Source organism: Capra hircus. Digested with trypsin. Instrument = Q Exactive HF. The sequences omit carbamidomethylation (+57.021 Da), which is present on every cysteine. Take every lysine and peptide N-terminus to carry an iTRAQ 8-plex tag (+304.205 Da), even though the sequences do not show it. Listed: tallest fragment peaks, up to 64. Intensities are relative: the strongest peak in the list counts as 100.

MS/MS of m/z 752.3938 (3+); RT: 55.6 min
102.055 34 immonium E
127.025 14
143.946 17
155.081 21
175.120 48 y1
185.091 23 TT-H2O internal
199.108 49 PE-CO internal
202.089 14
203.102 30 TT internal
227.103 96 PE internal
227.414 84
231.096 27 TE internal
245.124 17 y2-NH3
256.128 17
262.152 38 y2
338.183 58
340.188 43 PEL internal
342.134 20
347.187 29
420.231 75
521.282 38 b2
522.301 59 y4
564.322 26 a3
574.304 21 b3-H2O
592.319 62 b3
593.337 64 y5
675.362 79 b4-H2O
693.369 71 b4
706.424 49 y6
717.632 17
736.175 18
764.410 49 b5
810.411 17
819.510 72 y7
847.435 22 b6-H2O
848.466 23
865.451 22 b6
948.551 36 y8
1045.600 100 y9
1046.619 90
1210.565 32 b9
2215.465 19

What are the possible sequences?
DTATATTEDPELLAFLSR 99%

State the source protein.
GDP-fucose protein O-fucosyltransferase (FUT11, A0A452DKI8), residues 256 to 273.

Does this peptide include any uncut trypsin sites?
The peptide contains none.